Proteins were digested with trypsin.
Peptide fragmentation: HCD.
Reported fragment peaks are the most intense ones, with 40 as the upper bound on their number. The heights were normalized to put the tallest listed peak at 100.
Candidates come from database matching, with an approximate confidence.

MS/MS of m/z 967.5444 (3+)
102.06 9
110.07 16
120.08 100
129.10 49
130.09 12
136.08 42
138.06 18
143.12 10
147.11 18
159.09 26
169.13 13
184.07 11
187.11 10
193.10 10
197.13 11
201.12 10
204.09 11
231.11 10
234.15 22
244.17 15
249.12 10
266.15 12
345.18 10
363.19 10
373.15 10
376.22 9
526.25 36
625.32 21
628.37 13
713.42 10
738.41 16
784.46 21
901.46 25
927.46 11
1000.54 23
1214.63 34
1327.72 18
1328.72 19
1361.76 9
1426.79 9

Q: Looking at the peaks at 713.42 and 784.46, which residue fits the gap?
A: Observed 71.04, residue mass 71.04, matched to alanine (A).

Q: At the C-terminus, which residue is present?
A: Lysine [K].

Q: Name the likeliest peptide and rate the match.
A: GVKLTDVAPVSFFLVLDVVYLVYESK
Confidence: almost certain, 99%
Also possible: n/a

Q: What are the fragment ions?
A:
147.11,y1 +K
234.15,y2 +S
363.19,y3 +E
526.25,y4 +Y
625.32,y5 +V
738.41,y6 +L
901.46,y7 +Y
1000.54,y8 +V
1214.63,y10 +DV
1327.72,y11 +L
1426.79,y12 +V
713.42,b7
784.46,b8 +A
1361.76,b13
130.09,y1-NH3
345.18,y3-H2O
129.10,a2
169.13,internal-PV-CO
187.11,internal-VS
197.13,internal-PV
376.22,internal-VYL
102.06,imm. E
120.08,imm. F
136.08,imm. Y
1328.72,y11 13C

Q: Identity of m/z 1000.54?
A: The peak at m/z 1000.54 is the ion y8, which here means the last 8 residues (VYLVYESK), charge 1+.

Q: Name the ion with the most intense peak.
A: The ion at m/z 120.08 is imm. F, corresponding to the immonium ion of phenylalanine.

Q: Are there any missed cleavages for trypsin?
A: 1 left uncut: after K3.